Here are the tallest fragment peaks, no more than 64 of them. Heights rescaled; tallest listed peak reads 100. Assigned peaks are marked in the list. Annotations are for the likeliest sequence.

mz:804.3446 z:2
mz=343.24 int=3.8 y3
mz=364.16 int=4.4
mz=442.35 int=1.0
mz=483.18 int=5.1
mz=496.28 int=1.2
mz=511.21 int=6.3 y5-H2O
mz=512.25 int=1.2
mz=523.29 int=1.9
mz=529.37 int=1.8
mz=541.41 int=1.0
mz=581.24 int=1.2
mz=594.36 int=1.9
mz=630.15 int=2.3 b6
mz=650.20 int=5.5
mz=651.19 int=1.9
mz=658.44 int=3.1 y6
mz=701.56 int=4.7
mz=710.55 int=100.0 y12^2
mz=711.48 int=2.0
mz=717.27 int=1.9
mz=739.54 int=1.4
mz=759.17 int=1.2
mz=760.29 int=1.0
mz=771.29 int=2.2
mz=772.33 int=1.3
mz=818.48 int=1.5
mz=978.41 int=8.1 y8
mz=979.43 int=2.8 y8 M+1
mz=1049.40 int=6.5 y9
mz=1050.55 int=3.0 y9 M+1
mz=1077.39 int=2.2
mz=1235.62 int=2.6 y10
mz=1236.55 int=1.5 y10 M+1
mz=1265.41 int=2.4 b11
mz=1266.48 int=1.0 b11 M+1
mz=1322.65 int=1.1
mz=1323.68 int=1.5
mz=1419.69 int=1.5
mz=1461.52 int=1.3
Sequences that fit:
- STPSWAC[Carbamidomethyl]C[Carbamidomethyl]EGEPVK - very strong
Chemical formula: C67H102N18O24S2 | Precursor error: -0.6 ppm | Cleavages seen: 6 of 13 | From protein: Immunodominant antigen (TCDM_05424, V5AYZ2) | Protein positions: 223-236 | Protein's organism: Trypanosoma cruzi | Observed mass: 1606.675 Da | Order not fixed by the main ion series: S1-T2, P3-S4, E9-E11, P12-K14

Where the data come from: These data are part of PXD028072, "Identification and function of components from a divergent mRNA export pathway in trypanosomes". Sample: Trypanosoma cruzi Dm28c. Sample conditions: strain: Dm28c; treatment: pull-down bait TceIF4AIII. Proteins were digested with trypsin. MS used: LTQ Orbitrap XL ETD. Low-resolution MS/MS; allow 0.5 m/z on fragment masses.